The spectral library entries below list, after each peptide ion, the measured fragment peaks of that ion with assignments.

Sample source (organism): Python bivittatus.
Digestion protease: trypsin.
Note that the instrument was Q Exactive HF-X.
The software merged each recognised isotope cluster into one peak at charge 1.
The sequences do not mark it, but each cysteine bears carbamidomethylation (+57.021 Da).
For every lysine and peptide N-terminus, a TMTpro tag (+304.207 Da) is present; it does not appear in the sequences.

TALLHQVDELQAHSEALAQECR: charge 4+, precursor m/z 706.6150
110.072/1000(imm H)  703.468/472(b4)  1063.484/426(y9)  590.384/353(b3)  1311.724/252(b9)  1200.542/224(y10)  968.584/219(b6)  840.526/194(b5)  847.408/191(y7)  663.288/168(y5)
451.320/168  976.451/151(y8)  477.299/137(b2)  1271.580/128(y11)  1552.866/124(b11)  776.372/118(y6)  1182.681/115(b8)  1623.905/110(b12)  2823.426/110(precursor)  323.225/109
335.149/107(y2)  1424.807/105(b10)  1240.791/97  2120.978/95(y18)  857.553/93  1855.861/90(y16)  1966.899/82(y17-NH3)  175.119/79(y1)  1067.653/74(b7)  1348.791/72
2048.074/67(b16)  564.405/63  1412.810/56  811.522/55  266.125/53(internal-HQ)  2806.420/53  230.170/53  305.214/51(whole tag)  1977.037/51(b15)  120.081/50
1756.790/47(y15)  592.249/46(y4)  1983.917/44(y17)  1441.837/44  675.475/43(a4)  245.077/43(internal-DE)  136.076/41  562.389/38(a3)  1399.635/37(y12)  233.180/35
940.589/35(a6)  146.172/34  1847.993/33(b14)  591.770/32(y10-H2O²⁺)  1535.841/32(b11-NH3)  464.193/32(y3)  388.288/32  209.103/31(internal-AH)  1641.765/30(y14)  3372.742/29
155.093/29  1382.617/27(y12-NH3)  344.145/26(internal-VDE)  1925.082/26
Probability correct: 99%

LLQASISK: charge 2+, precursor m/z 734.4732
1467.940/1000(precursor)  1311.819/756  418.299/419(b1)  1306.805/281  538.352/254(y2)  531.383/217(b2)  659.441/210(b3)  451.320/201(y1)  738.468/188(y4)  809.505/175(y5)
305.214/170(whole tag)  817.511/161(b5)  230.170/153  390.304/147(a1)  730.479/144(b4)  1050.650/134(y7)  937.565/113(y6)  912.583/91(b6-H2O)  651.436/80(y3)  1111.665/79
930.594/79(b6)  1294.804/75  233.180/73  1017.627/58(b7)  124.087/55  799.499/49(b5-H2O)  1238.777/47  920.538/45(y6-NH3)  1163.733/43  388.288/38
1319.761/33  631.447/32(a3)  232.177/29  323.225/28  503.388/28(a2)  902.600/26(a6)  1235.765/26  1035.639/25  548.409/24  580.366/22
725.469/21(precursor-H2O²⁺)  110.072/18  1134.748/18  179.170/17  702.485/16(a4)  1289.787/16  304.230/15  386.746/14  789.514/14(a5)  173.150/14
562.354/14  248.193/13  120.081/13  973.612/13  1234.744/13  491.815/12  1083.657/12  242.150/12(internal-LQ)  919.552/11(y6-H2O)  716.925/11
663.401/11  174.055/11  1277.776/11
Probability correct: 99%

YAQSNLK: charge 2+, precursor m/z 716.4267
1431.845/1000(precursor)  1275.725/850  1270.708/573  451.320/319(y1)  468.278/313(b1)  305.214/244(whole tag)  230.170/227  548.373/221  868.448/186(b5)  539.315/182(b2)
765.479/181(y4)  667.374/177(b3)  964.575/167(y6)  981.532/138(b6)  440.283/131(a1)  1253.685/130  1258.701/130  233.180/124  473.304/123  564.404/115(y2)
884.517/94  959.584/88  893.538/86(y5)  678.447/84(y3)  754.406/80(b4)  684.888/71  1414.817/68  1127.635/68  1202.682/65  388.288/60
232.177/58  639.378/56(a3)  445.309/48  756.458/44  953.536/39(a6)  1199.671/38  179.170/34  659.404/32  876.510/32(y5-NH3)  1207.627/31
657.388/30  511.321/29(a2)  1210.641/28  999.540/28  110.072/26  323.225/26  1213.650/25  1038.531/24  1046.558/24  840.453/23(a5)
175.119/22  173.150/22  248.194/20  676.432/20  1241.685/19  792.402/19  1184.656/18  433.273/17  850.436/17(b5-H2O)  658.424/17
728.462/17  556.341/16  736.384/16  809.458/16
Probability correct: 99%

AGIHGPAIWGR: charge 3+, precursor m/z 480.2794
110.072/1000(imm H)  546.357/505(b3)  756.415/493(y7)  433.273/373(b2)  699.393/311(y6)  518.362/199(a3)  893.473/180(y8)  323.225/157  175.119/134(y1)  602.341/100(y5)
683.415/96(b4)  418.220/92(y3)  305.214/92(whole tag)  376.251/89(b1)  740.437/82(b5)  531.304/80(y4)  120.081/67  195.088/63(internal-HG)  136.076/63  335.224/61
209.902/61  226.119/56(internal-GPA)  209.103/56  401.193/52(y3-NH3)  169.097/51(internal-PA)  159.092/47(imm W)  158.092/45(y1-NH3)  230.170/43  451.320/43  141.102/37(internal-PA-CO)
155.081/36(internal-GP)  406.262/35  232.141/35(y2)  303.202/31  1438.820/30(precursor)  322.241/30  282.181/28(internal-PAI)  311.208/27  404.280/27  167.093/26(internal-HG-CO)
112.087/25(imm R-NH3)  166.061/25  739.390/24(y7-NH3)  270.156/23  420.242/23  454.767/23(b7²⁺)  349.201/23  328.214/21  384.167/21  321.210/21
116.071/21  181.109/19  362.236/19  115.087/18  272.173/18  257.113/18  233.180/17  803.497/17  837.489/16(b6)  215.114/16(y2-NH3)
433.250/16  504.309/16  1063.573/16(y10)  1027.542/15
Probability correct: 99%